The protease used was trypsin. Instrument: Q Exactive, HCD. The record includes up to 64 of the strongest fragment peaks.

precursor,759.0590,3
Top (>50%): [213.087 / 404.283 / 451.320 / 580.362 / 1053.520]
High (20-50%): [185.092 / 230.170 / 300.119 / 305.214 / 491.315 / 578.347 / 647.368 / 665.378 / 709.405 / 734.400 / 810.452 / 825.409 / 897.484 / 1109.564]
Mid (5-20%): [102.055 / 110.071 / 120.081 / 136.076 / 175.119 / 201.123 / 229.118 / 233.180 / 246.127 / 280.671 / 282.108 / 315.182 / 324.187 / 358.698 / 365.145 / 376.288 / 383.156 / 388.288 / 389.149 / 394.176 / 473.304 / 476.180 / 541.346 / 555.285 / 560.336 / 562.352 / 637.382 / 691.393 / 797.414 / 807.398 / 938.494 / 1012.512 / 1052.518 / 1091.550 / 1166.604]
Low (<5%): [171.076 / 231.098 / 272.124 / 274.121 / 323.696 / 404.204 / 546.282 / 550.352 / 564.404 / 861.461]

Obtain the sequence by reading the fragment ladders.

With a charge of 3+, the precursor at m/z 759.0590 amounts to 2274.155 Da as a neutral molecule.

y series, C-terminal residue first, counted from water plus a proton (19.018):
y1 451.320: +432.302 = K(+304.21)
y2 580.362: +129.042 = E
y3 709.405: +129.043 = E
y4 810.452: +101.047 = T
y5 897.484: +87.032 = S
y6 1012.512: +115.028 = D
y7 1109.564: +97.052 = P
From: last y ion; to: whole peptide (MH+); difference: 1165.60 = a gap that this step does not resolve

b ladder as read from the N-terminus, with a proton (1.007) as the base:
b1 404.283: +403.276 = V with the terminal +304.21
b2 491.315: +87.032 = S
b3 578.347: +87.032 = S
b4 665.378: +87.031 = S
b5 825.409: +160.031 = C(+57.02)
b6 938.494: +113.085 = L/I
b7 1053.520: +115.026 = D
b8 1166.604: +113.084 = L/I

The peptide comes out as [+304.2071]-VSSSC[+57.0215]LDLPDSTEEK[+304.2071], calculated mass 2274.155 Da. Caveat: nothing in these steps tells L from I.

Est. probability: 99%
Interpreted peaks: [(102.055, "E immonium"), (185.092, "int PD-CO"), (201.123, "int LD-CO"), (213.087, "int PD"), (229.118, "int LD"), (231.098, "int TE"), (246.127, "int C[+57.0215]L-CO"), (274.121, "int C[+57.0215]L"), (282.108, "int PDS-H2O"), (300.119, "int PDS"), (305.214, "cleaved tag"), (376.288, "a1"), (389.149, "int C[+57.0215]LD"), (404.283, "b1"), (451.320, "y1"), (473.304, "b2-H2O"), (476.180, "int SC[+57.0215]LD"), (491.315, "b2"), (546.282, "y7-H2O++"), (550.352, "a3"), (555.285, "y7++"), (560.336, "b3-H2O"), (562.352, "y2-H2O"), (578.347, "b3"), (580.362, "y2"), (637.382, "a4"), (647.368, "b4-H2O"), (665.378, "b4"), (691.393, "y3-H2O"), (709.405, "y3"), (797.414, "a5"), (807.398, "b5-H2O"), (810.452, "y4"), (825.409, "b5"), (897.484, "y5"), (938.494, "b6"), (1012.512, "y6"), (1053.520, "b7"), (1091.550, "y7-H2O"), (1109.564, "y7"), (1166.604, "b8")]